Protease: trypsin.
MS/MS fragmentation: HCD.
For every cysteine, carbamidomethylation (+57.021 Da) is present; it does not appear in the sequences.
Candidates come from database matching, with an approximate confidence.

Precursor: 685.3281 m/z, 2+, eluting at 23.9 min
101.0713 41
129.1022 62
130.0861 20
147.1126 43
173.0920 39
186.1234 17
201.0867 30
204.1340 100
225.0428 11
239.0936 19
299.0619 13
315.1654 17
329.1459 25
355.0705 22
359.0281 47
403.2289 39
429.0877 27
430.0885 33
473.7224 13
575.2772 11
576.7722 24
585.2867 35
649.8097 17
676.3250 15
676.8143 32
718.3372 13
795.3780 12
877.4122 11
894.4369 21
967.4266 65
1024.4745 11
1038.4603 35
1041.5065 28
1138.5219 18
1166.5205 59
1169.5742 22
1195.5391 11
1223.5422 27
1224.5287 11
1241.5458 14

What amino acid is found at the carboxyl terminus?
Lysine (K)

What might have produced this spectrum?
AEQFYRGDAQGK, 0.99

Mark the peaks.
y2 204.1340
b8 967.4266
y1-H2O 129.1022
b10 1166.5205
y1 147.1126
Imm-Q 101.0713
a2 173.0920
y4 403.2289
y10(2+) 585.2867
b9 1038.4603
precursor-NH3(2+) 676.8143
b2 201.0867
y9 1041.5065
b11 1223.5422
b3 329.1459
y10-NH3(2+) 576.7722
y10 1169.5742
y8 894.4369
y1-NH3 130.0861
a10 1138.5219
y11(2+) 649.8097
y2-H2O 186.1234
y3-NH3 315.1654
precursor-H2O(2+) 676.3250
b6 795.3780
y8-NH3 877.4122
y9-NH3 1024.4745
y6 575.2772

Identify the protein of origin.
2-oxoglutarate dehydrogenase-like, mitochondrial (OGDHL, Q9ULD0), residues 377 to 388.

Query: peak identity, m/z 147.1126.
m/z 147.1126 is y1: the last residue (K), charge 1+.